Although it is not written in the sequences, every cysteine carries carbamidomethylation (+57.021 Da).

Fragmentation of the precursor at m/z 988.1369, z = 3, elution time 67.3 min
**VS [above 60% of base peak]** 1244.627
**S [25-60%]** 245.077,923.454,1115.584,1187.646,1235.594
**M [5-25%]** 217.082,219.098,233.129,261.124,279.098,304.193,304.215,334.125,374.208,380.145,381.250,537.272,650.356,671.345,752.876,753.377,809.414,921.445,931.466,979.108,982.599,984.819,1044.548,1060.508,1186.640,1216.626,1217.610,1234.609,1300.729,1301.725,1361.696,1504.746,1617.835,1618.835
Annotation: 219.098 (y2+ +EA); 334.125 (y3+ +D); 931.466 (b8+); 1044.548 (b9+ +L); 1115.584 (b10+ +A); 1244.627 (b11+ +E); 671.345 (b12++ +P); 1504.746 (b13+ +Y); 752.876 (b13++); 1617.835 (b14+ +L); 809.414 (b14++); 1216.626 (a11+); 374.208 (PYL internal); 380.145 (TYD internal); 537.272 (PYLY internal); 650.356 (PYLYL internal); 753.377 (b13++ iso1); 1618.835 (b14+ iso1)
Best hit: AIAFQREDLAEPYLYLLDNETYDEA, probability 0.90
Mods: none | Elemental formula: C134H196N30O46 | From protein: Uncharacterized protein ssl0461 (ssl0461, P73882) | Neutral mass: 2961.389 Da

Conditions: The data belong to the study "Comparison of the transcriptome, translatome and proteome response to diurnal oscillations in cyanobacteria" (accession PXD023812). Organism: Synechocystis sp. PCC 6803 substr. GT-I. Recorded for this sample: strain: PCC 6803 substrain GT-I; material: cells; medium: BG-11; setting: turbidostat photobioreactor, artificial day-night light regime, 7% CO2. The protease here was trypsin. The peptide ions were fragmented by HCD; the mass spectrometer was Q Exactive HF.